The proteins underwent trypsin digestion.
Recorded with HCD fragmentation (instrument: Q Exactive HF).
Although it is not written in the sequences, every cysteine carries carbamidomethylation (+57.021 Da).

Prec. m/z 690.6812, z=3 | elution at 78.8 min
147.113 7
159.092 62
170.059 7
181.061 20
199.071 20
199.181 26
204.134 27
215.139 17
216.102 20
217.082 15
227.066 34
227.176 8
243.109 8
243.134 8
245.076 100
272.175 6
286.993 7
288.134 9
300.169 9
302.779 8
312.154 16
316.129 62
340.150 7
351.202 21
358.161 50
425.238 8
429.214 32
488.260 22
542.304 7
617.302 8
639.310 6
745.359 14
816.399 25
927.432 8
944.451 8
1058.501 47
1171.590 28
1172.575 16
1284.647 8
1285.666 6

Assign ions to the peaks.
147.113 = y1 +K; 204.134 = y2 +G; 351.202 = y3 +F; 488.260 = y4 +H; 617.302 = y5 +E; 745.359 = y6 +Q; 816.399 = y7 +A; 944.451 = y8 +Q; 1058.501 = y9 +N; 1171.590 = y10 +L; 245.076 = b2 +ED; 358.161 = b3 +L; 927.432 = y8-NH3; 227.066 = b2-H2O; 340.150 = b3-H2O; 639.310 = b5-H2O; 217.082 = a2; 199.181 = int LI-CO; 215.139 = int EL-CO; 227.176 = int LI; 243.109 = int NQ; 243.134 = int EL; 272.175 = int IW-CO; 288.134 = int WE-CO; 300.169 = int IW; 316.129 = int WE; 429.214 = int IWE; 159.092 = imm. W

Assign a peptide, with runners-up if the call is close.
{"EDLIWELLNQAQEHFGK": "firm"}

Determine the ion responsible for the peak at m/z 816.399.
The ion observed at m/z 816.399 is y7. It represents the last 7 residues (AQEHFGK), charge 1+.

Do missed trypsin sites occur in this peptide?
Count: 0.

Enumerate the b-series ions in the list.
b2 and b3.